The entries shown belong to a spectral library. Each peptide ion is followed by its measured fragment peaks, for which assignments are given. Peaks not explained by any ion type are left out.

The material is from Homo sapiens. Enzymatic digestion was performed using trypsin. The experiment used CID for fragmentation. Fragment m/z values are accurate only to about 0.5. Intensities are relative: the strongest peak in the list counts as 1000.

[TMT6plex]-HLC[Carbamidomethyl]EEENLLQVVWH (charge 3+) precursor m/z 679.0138
m_z 342.2 | I 131 | annotation y2 / m_z 441.1 | I 194 | annotation y3 / m_z 514.3 | I 172 | annotation b6(2+) / m_z 540.3 | I 192 | annotation y4 / m_z 541.2 | I 44 | annotation y4 iso1 / m_z 571.3 | I 599 | annotation b7(2+) / m_z 627.9 | I 1000 | annotation b8(2+) / m_z 651.2 | I 119 | annotation y5-NH3 /
m_z 668.2 | I 295 | annotation y5 / m_z 684.4 | I 42 | annotation b9(2+) / m_z 748.5 | I 348 | annotation b10(2+) / m_z 781.4 | I 448 | annotation y6 / m_z 782.6 | I 76 | annotation y6 iso1 / m_z 798.0 | I 376 | annotation b11(2+) / m_z 847.6 | I 155 | annotation b12(2+) / m_z 1008.5 | I 65 | annotation y8
Probability: 99%